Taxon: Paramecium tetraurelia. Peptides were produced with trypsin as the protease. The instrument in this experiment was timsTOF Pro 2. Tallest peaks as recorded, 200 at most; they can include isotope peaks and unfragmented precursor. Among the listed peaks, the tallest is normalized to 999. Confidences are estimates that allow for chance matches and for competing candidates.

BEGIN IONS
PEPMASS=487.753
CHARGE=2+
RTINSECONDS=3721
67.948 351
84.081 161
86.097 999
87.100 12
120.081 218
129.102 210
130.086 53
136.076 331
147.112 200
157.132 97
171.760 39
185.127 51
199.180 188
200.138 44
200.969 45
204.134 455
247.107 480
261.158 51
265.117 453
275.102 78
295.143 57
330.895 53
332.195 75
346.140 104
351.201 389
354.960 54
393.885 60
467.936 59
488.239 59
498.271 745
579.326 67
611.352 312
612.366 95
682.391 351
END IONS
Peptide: EYALFFGK 0.99
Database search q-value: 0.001
Observed mass: 973.491 Da
Explained peaks:
- 84.081: imm K-NH3
- 86.097: imm L/I
- 87.100: imm L/I M+1
- 120.081: imm F
- 129.102: y1-H2O
- 130.086: y1-NH3
- 136.076: imm Y
- 147.112: y1
- 157.132: int. AL-CO
- 185.127: int. AL
- 204.134: y2
- 261.158: int. LF
- 265.117: a2
- 275.102: b2-H2O
- 295.143: int. FF
- 332.195: int. ALF
- 346.140: b3-H2O
- 351.201: y3
- 498.271: y4
- 611.352: y5
- 682.391: y6